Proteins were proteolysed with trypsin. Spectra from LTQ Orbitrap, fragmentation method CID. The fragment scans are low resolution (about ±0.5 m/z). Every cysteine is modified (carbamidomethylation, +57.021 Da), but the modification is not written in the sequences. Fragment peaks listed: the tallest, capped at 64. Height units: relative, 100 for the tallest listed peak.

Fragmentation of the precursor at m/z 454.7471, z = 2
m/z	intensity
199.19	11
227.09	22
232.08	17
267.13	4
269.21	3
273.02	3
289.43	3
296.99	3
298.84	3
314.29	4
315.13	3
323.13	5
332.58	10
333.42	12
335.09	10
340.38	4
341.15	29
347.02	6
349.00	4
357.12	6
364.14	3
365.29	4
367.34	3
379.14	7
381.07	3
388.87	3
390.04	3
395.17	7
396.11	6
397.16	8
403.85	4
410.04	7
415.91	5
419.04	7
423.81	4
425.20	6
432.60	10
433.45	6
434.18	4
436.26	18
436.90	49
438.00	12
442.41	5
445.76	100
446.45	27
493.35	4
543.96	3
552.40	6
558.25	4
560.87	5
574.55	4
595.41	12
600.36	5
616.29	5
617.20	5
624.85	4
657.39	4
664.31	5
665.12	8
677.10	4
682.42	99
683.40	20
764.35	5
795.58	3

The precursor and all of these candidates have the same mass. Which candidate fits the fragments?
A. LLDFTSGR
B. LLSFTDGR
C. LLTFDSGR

Which one? B, LLSFTDGR. Tally of matched b and y ions: 5 for A, 8 for B and 6 for C.

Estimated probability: 95%
Annotated peaks: 232.08 -> y2; 347.02 -> y3; 595.41 -> y5; 682.42 -> y6; 227.09 -> b2; 314.29 -> b3; 664.31 -> y6-H2O; 332.58 -> y6-H2O++; 199.19 -> a2; 445.76 -> p-H2O++; 683.40 -> y6 M+1